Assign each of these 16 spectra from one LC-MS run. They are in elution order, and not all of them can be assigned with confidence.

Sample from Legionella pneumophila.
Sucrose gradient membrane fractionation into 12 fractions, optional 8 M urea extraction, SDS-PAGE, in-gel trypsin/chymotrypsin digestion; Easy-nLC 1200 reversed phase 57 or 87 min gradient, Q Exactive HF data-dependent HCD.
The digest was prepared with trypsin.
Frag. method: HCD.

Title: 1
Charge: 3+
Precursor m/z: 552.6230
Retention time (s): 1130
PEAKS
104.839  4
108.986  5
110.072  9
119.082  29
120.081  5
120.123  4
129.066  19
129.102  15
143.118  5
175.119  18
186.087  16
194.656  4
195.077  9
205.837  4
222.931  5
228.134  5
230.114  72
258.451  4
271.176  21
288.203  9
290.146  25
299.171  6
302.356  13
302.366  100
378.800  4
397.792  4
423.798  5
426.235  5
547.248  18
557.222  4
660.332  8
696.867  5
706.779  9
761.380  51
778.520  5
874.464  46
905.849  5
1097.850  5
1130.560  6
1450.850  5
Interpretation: AGGIVQHTM[Oxidation]TQVEIR
Est. probability: 90%
Calculated mass: 1654.8461 Da; Precursor error: +0.7 ppm; Bond coverage: 6 of 14
Marked peaks: 110.072 immonium H, 129.066 b2, 175.119 y1, 186.087 b3, 271.176 y2-NH3, 288.203 y2, 299.171 b4, 1130.560 y9

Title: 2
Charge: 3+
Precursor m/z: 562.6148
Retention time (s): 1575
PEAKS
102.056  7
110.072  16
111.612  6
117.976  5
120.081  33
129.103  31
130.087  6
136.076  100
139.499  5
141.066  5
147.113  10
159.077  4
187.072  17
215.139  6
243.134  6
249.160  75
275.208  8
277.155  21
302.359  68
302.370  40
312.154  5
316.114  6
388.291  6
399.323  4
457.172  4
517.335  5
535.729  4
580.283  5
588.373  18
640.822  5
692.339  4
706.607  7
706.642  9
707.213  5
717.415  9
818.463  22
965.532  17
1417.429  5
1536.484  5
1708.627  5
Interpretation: YLEGEEFTEAEIKK
Est. probability: 99%
Calculated mass: 1684.8196 Da; Precursor error: +1.8 ppm; Bond coverage: 10 of 13
Marked peaks: 102.056 immonium E, 120.081 immonium F, 129.103 y1-H2O, 130.087 y1-NH3, 136.076 immonium Y, 147.113 y1, 159.077 internal EG-CO, 187.072 internal EG, 215.139 internal LE-CO, 243.134 internal LE, 249.160 a2, 275.208 y2, 277.155 b2, 316.114 internal EGE, 388.291 y3, 517.335 y4, 588.373 y5, 640.822 y11²⁺, 717.415 y6, 818.463 y7, 965.532 y8

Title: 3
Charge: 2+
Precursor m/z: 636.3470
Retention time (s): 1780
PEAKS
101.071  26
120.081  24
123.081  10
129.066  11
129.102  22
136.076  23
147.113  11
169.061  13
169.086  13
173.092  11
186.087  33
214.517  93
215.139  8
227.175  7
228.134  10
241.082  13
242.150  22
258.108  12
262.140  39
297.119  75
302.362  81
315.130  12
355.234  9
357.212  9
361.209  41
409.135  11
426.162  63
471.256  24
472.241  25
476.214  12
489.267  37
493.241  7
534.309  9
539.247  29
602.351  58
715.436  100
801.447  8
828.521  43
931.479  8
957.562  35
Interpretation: EGQELLIQVDK
Est. probability: 99%
Calculated mass: 1270.6769 Da; Precursor error: +2.0 ppm; Bond coverage: 8 of 10
Marked peaks: 101.071 immonium Q, 129.102 y1-H2O, 147.113 y1, 169.061 b2-H2O, 186.087 internal GQ, 227.175 internal LL, 228.134 internal QV, 242.150 internal IQ, 258.108 internal QE, 262.140 y2, 297.119 b3-H2O, 315.130 b3, 355.234 internal LIQ, 361.209 y3, 426.162 b4-H2O, 471.256 y4-H2O, 472.241 y4-NH3, 489.267 y4, 534.309 y9-H2O²⁺, 539.247 b5-H2O, 602.351 y5, 715.436 y6, 828.521 y7, 957.562 y8

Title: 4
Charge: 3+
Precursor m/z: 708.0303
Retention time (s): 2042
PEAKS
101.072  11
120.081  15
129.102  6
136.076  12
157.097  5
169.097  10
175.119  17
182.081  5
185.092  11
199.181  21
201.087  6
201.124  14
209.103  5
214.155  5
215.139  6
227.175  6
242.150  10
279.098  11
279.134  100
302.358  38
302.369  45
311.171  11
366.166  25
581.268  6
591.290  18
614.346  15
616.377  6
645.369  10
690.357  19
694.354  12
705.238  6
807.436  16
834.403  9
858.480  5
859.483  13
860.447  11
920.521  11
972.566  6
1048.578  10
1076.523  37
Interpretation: IITTSGGGM[Oxidation]LVSEDESLIQR
Est. probability: 90%
Calculated mass: 2121.0623 Da; Precursor error: +3.2 ppm; Bond coverage: 6 of 19
Marked peaks: 101.072 immonium Q, 175.119 y1, 199.181 a2, 227.175 b2, 616.377 y5, 834.403 b9, 860.447 y7, 1076.523 y9

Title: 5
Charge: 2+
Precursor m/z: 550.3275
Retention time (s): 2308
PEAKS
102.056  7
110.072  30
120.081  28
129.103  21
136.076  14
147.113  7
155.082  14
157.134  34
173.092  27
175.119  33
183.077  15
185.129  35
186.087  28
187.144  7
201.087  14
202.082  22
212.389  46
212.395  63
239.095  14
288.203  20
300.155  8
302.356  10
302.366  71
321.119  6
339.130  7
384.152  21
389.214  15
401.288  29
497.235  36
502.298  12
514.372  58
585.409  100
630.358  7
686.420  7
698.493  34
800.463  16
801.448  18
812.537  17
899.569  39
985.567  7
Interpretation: EASNLALLLR
Est. probability: 99%
Calculated mass: 1098.6397 Da; Precursor error: +0.7 ppm; Bond coverage: 8 of 9
Marked peaks: 102.056 a1, 157.134 internal LA-CO, 173.092 a2, 175.119 y1, 183.077 b2-H2O, 185.129 internal LA, 201.087 b2, 202.082 internal SN, 288.203 y2, 384.152 b4-H2O, 401.288 y3, 497.235 b5-H2O, 514.372 y4, 585.409 y5, 698.493 y6, 812.537 y7, 899.569 y8

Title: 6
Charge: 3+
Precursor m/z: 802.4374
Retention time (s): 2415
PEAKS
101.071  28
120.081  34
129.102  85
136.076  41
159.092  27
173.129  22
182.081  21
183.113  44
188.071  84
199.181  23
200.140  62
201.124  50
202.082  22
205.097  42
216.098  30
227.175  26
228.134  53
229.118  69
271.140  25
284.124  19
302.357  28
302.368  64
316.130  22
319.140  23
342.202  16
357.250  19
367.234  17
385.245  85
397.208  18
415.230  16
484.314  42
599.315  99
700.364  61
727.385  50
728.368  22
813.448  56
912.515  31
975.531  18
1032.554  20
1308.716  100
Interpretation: LDINGVEDLKPGELVITPSGPNK
Est. probability: 90%
Calculated mass: 2404.2850 Da; Precursor error: +2.2 ppm; Bond coverage: 9 of 22
Marked peaks: 129.102 y1-H2O, 201.124 a2, 229.118 b2, 271.140 internal NGV, 284.124 internal PGE, 342.202 b3, 397.208 internal PGEL, 415.230 y4, 599.315 y6, 700.364 y7, 813.448 y8, 912.515 y9, 975.531 y19²⁺, 1032.554 y20²⁺, 1308.716 y13

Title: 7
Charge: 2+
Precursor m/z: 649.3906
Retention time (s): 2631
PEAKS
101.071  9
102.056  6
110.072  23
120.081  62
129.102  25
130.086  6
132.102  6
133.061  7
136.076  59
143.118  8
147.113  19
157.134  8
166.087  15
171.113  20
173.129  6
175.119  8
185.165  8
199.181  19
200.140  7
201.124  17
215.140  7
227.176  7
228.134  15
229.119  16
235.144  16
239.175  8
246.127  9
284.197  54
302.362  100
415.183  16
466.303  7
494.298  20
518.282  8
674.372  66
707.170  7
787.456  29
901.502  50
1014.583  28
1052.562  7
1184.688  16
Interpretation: IGLLNIGVEEIK
Est. probability: 99%
Calculated mass: 1296.7653 Da; Precursor error: +1.0 ppm; Bond coverage: 8 of 11
Marked peaks: 102.056 immonium E, 129.102 y1-H2O, 130.086 y1-NH3, 143.118 a2, 147.113 y1, 171.113 b2, 284.197 b3, 415.183 internal GVEE, 494.298 b5-NH3, 518.282 y4, 674.372 y6, 787.456 y7, 901.502 y8, 1014.583 y9, 1184.688 y11

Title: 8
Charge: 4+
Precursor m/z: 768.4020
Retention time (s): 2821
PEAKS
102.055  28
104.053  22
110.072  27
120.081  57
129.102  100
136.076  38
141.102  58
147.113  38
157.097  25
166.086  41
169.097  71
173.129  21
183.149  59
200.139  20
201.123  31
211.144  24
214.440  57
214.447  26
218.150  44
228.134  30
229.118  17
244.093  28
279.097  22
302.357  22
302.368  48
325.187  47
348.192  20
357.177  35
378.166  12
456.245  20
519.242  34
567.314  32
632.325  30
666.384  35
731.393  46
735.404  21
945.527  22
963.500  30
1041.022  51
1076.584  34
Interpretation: GVPAPINLEVPPYHFLDEHTIVIGEDAK
Est. probability: 90%
Calculated mass: 3069.5811 Da; Precursor error: -0.7 ppm; Bond coverage: 9 of 27
Marked peaks: 102.055 immonium E, 110.072 immonium H, 120.081 immonium F, 129.102 a2, 136.076 immonium Y, 141.102 internal PA-CO, 147.113 y1, 157.097 b2, 169.097 internal PA, 183.149 internal PI-CO, 200.139 y2-H2O, 201.123 y2-NH3, 211.144 internal PI, 218.150 y2, 228.134 internal IN, 229.118 internal EV, 325.187 b4, 357.177 internal NLE, 456.245 internal NLEV, 519.242 y5, 567.314 internal PINLE, 632.325 y6, 666.384 internal PINLEV, 731.393 y7, 945.527 y9, 1041.022 y18²⁺

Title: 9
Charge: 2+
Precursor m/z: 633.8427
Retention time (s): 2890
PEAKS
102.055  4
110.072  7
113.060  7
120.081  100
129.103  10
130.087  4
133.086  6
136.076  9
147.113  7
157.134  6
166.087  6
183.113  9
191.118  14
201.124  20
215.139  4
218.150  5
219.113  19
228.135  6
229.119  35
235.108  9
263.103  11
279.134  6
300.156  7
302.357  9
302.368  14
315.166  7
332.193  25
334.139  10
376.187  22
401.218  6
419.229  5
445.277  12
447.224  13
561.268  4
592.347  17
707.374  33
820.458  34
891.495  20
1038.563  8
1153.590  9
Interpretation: LDFALDFINAK
Est. probability: 99%
Calculated mass: 1265.6656 Da; Precursor error: +4.1 ppm; Bond coverage: 10 of 10
Marked peaks: 120.081 immonium F, 129.103 y1-H2O, 130.087 y1-NH3, 147.113 y1, 191.118 internal FA-CO, 201.124 a2, 218.150 y2, 219.113 internal FA, 228.135 internal IN, 229.119 b2, 235.108 internal DF-CO, 263.103 internal DF, 300.156 internal ALD, 315.166 y3-NH3, 332.193 y3, 334.139 internal DFA, 376.187 b3, 419.229 a4, 445.277 y4, 447.224 b4, 592.347 y5, 707.374 y6, 820.458 y7, 891.495 y8, 1038.563 y9, 1153.590 y10

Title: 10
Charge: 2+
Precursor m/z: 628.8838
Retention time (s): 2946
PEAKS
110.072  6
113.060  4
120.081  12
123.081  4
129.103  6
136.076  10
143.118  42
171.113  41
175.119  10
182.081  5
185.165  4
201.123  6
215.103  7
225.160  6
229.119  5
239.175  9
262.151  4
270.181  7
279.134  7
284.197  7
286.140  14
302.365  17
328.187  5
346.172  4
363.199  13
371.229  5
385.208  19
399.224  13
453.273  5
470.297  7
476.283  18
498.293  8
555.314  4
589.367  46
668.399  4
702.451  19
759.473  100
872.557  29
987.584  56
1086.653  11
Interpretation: GLVDLGIIITSR
Est. probability: 99%
Calculated mass: 1255.7500 Da; Precursor error: +2.4 ppm; Bond coverage: 10 of 11
Marked peaks: 143.118 a2, 171.113 b2, 175.119 y1, 201.123 internal DL-CO, 215.103 internal VD, 229.119 internal DL, 262.151 y2, 270.181 b3, 284.197 internal LGI, 286.140 internal DLG, 328.187 internal LVD, 346.172 y3-NH3, 363.199 y3, 385.208 b4, 399.224 internal DLGI, 470.297 a5, 476.283 y4, 498.293 b5, 555.314 b6, 589.367 y5, 668.399 b7, 702.451 y6, 759.473 y7, 872.557 y8, 987.584 y9, 1086.653 y10

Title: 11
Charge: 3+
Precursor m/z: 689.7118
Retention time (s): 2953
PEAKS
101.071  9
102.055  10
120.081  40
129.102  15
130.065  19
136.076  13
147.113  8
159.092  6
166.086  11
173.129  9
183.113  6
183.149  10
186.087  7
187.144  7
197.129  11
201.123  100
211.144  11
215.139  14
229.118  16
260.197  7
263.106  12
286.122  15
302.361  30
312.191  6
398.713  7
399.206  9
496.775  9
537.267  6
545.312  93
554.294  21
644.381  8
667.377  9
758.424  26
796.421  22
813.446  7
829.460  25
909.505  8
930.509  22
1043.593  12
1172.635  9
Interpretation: DIPLTNQLELTANVPGMLK
Est. probability: 99%
Calculated mass: 2066.1082 Da; Precursor error: +2.6 ppm; Bond coverage: 10 of 18
Marked peaks: 101.071 immonium Q, 102.055 immonium E, 129.102 y1-H2O, 147.113 y1, 183.149 internal IP-CO, 186.087 internal AN, 187.144 internal LT-CO, 197.129 internal VP, 201.123 a2, 211.144 internal IP, 215.139 internal LT, 229.118 b2, 260.197 y2, 286.122 internal PGM, 312.191 internal PLT, 399.206 internal PGML, 545.312 y5, 554.294 internal PLTNQ, 644.381 y6, 667.377 internal PLTNQL, 758.424 y7, 829.460 y8, 930.509 y9, 1043.593 y10, 1172.635 y11

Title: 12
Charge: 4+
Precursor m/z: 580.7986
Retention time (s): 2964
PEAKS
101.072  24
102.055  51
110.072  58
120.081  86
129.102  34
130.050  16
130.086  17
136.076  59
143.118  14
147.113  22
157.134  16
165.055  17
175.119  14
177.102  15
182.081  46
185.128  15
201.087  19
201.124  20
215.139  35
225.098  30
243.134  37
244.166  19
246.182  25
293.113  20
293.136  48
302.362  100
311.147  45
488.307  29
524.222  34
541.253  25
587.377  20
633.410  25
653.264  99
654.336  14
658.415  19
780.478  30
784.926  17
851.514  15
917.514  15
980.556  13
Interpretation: SHGGANEVGFQHAIEQAVLEVK
Est. probability: 90%
Calculated mass: 2319.1608 Da; Precursor error: +2.0 ppm; Bond coverage: 9 of 21
Marked peaks: 101.072 immonium Q, 102.055 immonium E, 110.072 immonium H, 120.081 immonium F, 129.102 y1-H2O, 130.086 y1-NH3, 147.113 y1, 225.098 b2, 246.182 y2, 488.307 y4, 524.222 b6, 587.377 y5, 653.264 b7, 658.415 y6, 784.926 y14²⁺

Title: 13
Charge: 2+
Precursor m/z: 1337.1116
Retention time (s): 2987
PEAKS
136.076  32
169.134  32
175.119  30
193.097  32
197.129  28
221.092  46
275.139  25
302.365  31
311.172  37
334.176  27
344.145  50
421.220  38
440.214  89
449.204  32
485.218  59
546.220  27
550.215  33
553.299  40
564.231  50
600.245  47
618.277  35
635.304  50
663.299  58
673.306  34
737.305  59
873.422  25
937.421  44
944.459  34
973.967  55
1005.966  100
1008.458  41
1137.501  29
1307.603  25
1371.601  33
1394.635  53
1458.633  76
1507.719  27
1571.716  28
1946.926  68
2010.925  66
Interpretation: GYLDDVPVNEISSFEASLHDYM[Oxidation]R
Est. probability: 99%
Calculated mass: 2672.2064 Da; Precursor error: +0.8 ppm; Bond coverage: 15 of 22
Marked peaks: 136.076 immonium Y, 169.134 internal VP-CO, 175.119 y1, 193.097 a2, 197.129 internal VP, 221.092 b2, 311.172 internal PVN, 334.176 b3, 344.145 internal LDD, 421.220 y3-CH4SO, 440.214 internal PVNE, 449.204 b4, 485.218 y3, 546.220 b5-H2O, 553.299 internal PVNEI, 564.231 b5, 600.245 y4, 635.304 a6, 663.299 b6, 673.306 y5-CH4SO, 737.305 y5, 873.422 y7-CH4SO, 937.421 y7, 944.459 y8-CH4SO, 973.967 y17-CH4SO²⁺, 1005.966 y17²⁺, 1008.458 y8, 1137.501 y9, 1307.603 y11-CH4SO, 1371.601 y11, 1394.635 y12-CH4SO, 1458.633 y12, 1507.719 y13-CH4SO, 1571.716 y13, 1946.926 y17-CH4SO, 2010.925 y17

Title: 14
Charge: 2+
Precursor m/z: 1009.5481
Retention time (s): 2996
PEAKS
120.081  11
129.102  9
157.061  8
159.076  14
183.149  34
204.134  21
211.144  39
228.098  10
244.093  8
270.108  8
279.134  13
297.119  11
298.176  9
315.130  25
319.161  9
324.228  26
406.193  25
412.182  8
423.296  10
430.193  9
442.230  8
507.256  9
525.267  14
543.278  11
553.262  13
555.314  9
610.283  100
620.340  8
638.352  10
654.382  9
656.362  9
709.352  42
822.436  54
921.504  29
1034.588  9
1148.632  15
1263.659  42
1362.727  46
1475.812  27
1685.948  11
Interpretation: ASSSPIIVDNLVLVGFSDGK
Est. probability: 99%
Calculated mass: 2017.0732 Da; Precursor error: +4.2 ppm; Bond coverage: 16 of 19
Marked peaks: 120.081 immonium F, 129.102 y1-H2O, 159.076 b2, 183.149 internal PI-CO, 204.134 y2, 211.144 internal PI, 228.098 b3-H2O, 298.176 internal SPI, 315.130 b4-H2O, 319.161 y3, 324.228 internal PII, 406.193 y4, 412.182 b5-H2O, 423.296 internal PIIV, 430.193 b5, 442.230 internal IVDN, 525.267 b6-H2O, 543.278 b6, 553.262 y5, 610.283 y6, 638.352 b7-H2O, 656.362 b7, 709.352 y7, 822.436 y8, 921.504 y9, 1034.588 y10, 1148.632 y11, 1263.659 y12, 1362.727 y13, 1475.812 y14, 1685.948 y16

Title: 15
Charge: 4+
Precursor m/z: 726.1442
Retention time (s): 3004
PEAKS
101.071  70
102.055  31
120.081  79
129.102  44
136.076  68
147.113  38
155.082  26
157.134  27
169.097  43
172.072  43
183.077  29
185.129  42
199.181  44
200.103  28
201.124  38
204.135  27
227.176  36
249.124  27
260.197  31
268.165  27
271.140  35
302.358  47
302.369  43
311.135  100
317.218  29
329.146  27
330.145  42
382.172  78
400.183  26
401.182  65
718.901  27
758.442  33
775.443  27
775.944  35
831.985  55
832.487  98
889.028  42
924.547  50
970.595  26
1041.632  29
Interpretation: EFAAAPAVGSPGLHAEQQVALVEQALLGK
Est. probability: 60%
Marked peaks: 101.071 immonium Q, 102.055 a1, 120.081 immonium F, 129.102 y1-H2O, 147.113 y1, 204.135 y2, 249.124 a2, 268.165 internal PAV, 311.135 internal AEQ-H2O, 317.218 y3, 329.146 internal AEQ, 330.145 b3-H2O, 401.182 b4-H2O, 758.442 y7, 970.595 y9, 1041.632 y10

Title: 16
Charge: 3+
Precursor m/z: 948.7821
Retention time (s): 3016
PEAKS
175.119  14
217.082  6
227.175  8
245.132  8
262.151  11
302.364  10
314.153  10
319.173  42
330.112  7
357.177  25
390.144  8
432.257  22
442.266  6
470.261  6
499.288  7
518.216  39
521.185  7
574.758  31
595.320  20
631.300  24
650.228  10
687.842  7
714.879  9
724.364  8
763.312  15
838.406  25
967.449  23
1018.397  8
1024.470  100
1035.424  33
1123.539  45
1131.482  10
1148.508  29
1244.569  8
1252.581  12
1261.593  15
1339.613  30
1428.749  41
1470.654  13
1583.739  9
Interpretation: M[Oxidation]NQMEISNALIIMSEVGENEYLGSR
Est. probability: 95%
Calculated mass: 2843.3140 Da; Precursor error: +3.7 ppm; Bond coverage: 20 of 24
Marked peaks: 175.119 y1, 217.082 internal SE, 227.175 internal LI, 245.132 internal IM, 262.151 y2, 319.173 y3, 390.144 b3, 432.257 y4, 521.185 b4, 595.320 y5, 650.228 b5, 724.364 y6, 763.312 b6, 838.406 y7, 967.449 y8, 1018.397 b9-NH3, 1024.470 y9, 1035.424 b9, 1123.539 y10, 1131.482 b10-NH3, 1148.508 b10, 1244.569 b11-NH3, 1252.581 y11, 1261.593 b11, 1339.613 y12, 1470.654 y13, 1583.739 y14